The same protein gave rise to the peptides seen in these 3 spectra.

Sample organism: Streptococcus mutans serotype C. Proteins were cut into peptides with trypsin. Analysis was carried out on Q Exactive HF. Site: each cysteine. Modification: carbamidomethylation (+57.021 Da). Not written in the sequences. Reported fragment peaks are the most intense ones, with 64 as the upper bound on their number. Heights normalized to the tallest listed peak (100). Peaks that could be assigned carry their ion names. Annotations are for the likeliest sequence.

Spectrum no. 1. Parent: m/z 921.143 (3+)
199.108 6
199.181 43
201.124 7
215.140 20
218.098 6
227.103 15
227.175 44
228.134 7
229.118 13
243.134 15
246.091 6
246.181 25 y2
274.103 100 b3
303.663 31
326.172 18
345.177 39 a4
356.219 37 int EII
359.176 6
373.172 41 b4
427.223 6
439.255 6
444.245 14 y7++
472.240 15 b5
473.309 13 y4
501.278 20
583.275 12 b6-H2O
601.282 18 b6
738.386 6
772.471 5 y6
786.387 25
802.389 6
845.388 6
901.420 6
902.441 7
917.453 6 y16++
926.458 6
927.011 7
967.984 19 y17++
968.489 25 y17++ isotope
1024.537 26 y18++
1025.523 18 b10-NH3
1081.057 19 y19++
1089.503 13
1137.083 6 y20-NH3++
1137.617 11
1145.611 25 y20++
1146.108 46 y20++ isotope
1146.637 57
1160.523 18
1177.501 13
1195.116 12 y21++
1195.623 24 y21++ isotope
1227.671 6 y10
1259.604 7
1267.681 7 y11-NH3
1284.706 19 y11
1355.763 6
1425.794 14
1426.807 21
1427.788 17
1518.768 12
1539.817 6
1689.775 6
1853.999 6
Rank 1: TGDVVEIITNSNSFGPSRDWINIVK - very strong, 99%
Another precursor seems to contribute: NMITGAAQM[Oxidation]DGAILVVASTDGPMPQTR (3+, m/z 921.12): 246.091 is b2, 359.176 is b3, 501.278 is y4, 786.387 is y7, 901.420 is y8, 1089.503 is y10, 1177.501 is b12, 1259.604 is y12

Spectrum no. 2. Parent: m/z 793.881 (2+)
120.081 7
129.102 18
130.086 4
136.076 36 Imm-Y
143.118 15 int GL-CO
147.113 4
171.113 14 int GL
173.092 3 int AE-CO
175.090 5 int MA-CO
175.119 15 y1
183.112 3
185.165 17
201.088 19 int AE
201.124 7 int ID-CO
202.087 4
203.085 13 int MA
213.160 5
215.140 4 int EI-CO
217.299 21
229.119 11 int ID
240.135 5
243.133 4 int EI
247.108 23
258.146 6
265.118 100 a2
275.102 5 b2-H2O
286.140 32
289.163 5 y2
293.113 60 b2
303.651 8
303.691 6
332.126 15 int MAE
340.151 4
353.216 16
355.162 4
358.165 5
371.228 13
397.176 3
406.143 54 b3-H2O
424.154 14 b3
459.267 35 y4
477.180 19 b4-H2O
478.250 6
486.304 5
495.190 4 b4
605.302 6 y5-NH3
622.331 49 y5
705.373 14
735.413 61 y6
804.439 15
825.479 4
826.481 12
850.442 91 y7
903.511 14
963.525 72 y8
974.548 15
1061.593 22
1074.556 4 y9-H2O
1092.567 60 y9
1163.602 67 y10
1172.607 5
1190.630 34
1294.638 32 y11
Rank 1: EYMAEIDIYGLNR - very strong, 99%

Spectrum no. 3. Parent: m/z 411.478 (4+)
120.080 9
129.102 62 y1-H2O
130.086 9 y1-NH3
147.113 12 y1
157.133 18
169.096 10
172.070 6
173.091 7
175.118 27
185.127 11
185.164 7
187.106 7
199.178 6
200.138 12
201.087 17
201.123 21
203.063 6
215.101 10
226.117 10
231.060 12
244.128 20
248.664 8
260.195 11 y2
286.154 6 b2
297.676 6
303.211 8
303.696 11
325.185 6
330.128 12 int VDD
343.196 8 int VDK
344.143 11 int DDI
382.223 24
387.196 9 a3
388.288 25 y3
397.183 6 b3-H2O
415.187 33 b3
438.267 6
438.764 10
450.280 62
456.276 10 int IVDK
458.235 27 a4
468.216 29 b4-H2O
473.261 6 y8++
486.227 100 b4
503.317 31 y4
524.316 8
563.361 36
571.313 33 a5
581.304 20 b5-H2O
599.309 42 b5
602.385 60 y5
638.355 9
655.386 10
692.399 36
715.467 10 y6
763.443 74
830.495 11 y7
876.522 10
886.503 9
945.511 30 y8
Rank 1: EREALVDDIVDKIK - strong, 90%

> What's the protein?
GTP diphosphokinase (IGS65_007020, A0AAX1K114).

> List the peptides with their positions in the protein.
EREALVDDIVDKIK (213-226), TGDVVEIITNSNSFGPSRDWINIVK (446-470), EYMAEIDIYGLNR (661-673).

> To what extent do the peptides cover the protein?
52 of 740 amino acid residues (7%).